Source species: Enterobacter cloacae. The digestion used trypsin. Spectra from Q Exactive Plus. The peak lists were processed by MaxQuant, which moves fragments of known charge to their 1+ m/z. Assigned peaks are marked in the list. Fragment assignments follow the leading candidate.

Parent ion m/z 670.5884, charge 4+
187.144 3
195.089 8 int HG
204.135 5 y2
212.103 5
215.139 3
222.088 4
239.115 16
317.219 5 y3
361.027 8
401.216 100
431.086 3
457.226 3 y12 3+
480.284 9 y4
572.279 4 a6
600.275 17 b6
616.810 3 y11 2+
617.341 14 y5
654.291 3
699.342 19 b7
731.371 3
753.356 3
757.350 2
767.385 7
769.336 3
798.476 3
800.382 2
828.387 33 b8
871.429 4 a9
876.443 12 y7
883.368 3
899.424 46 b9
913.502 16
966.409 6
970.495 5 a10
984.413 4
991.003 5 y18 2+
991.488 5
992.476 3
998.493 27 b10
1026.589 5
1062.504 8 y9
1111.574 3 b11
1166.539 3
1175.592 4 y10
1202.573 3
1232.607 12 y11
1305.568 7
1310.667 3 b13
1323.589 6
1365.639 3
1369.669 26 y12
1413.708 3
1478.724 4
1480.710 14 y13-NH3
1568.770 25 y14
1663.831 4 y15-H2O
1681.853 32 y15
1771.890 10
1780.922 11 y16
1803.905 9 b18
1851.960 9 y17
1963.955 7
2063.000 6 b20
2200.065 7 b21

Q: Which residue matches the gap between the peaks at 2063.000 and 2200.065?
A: The two peaks differ by 137.065; this matches histidine (H), residue mass 137.059.

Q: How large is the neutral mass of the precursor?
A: Neutral mass: 2678.324 Da; formula: (m/z − 1.00728) × 4.

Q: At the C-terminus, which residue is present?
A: Lysine [K].

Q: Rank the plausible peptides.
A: AADRDAVEAVLAQHGLADC(+57.02)VHYLGK 0.99